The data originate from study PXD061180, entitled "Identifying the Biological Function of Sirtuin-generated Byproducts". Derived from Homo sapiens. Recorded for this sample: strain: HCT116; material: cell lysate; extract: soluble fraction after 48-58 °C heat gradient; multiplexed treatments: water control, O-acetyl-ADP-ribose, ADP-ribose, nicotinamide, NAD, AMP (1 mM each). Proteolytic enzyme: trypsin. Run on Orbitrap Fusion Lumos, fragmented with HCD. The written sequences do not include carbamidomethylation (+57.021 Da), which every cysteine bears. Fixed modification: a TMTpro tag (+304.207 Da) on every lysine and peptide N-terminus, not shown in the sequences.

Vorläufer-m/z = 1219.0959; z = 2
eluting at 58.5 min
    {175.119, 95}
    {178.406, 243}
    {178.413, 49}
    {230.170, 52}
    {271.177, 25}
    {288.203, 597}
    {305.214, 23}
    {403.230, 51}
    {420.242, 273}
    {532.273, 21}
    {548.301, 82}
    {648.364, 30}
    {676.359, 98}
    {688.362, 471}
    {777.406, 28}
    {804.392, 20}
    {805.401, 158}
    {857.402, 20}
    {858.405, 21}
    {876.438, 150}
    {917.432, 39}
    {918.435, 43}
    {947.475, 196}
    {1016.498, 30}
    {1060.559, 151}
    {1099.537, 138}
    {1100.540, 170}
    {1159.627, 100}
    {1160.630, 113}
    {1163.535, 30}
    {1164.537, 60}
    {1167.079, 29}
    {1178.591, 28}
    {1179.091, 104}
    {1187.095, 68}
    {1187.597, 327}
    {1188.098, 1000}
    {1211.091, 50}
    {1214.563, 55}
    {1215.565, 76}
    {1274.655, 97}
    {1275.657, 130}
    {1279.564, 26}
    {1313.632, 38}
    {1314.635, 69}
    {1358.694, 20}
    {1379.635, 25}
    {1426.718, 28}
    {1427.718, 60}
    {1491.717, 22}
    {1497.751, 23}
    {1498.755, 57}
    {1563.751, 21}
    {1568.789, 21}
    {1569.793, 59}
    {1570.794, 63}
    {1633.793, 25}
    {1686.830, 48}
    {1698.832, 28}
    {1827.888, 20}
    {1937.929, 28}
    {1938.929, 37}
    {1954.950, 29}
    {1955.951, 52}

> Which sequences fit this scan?
DQQEAALVDM[Oxidation]VNDGVEDLR
Conf.: 99%

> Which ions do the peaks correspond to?
175.119 y1
288.203 y2
403.230 y3
532.273 y4
688.362 y6
917.432 y8
1016.498 y9
1163.535 y10
420.242 b1
548.301 b2
676.359 b3
805.401 b4
876.438 b5
947.475 b6
1060.559 b7
1159.627 b8
1274.655 b9
271.177 y2-NH3
1099.537 y10-CH4SO
1214.563 y11-CH4SO
1313.632 y12-CH4SO
1426.718 y13-CH4SO
1497.751 y14-CH4SO
1568.789 y15-CH4SO
1570.794 b12-CH4SO
648.364 a3
777.406 a4
1187.095 precursor-CH4SO++
305.214 intact tag
918.435 y8 isotope
1100.540 y10-CH4SO isotope
1160.630 b8 isotope
1215.565 y11-CH4SO isotope
1275.657 b9 isotope

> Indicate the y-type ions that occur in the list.
y1, y2, y3, y4, y6, y8, y9 and y10.

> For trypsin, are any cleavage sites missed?
Count: 0.

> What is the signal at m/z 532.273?
The peak at m/z 532.273 comes from y4, that is, the last 4 residues (EDLR), charge 1+.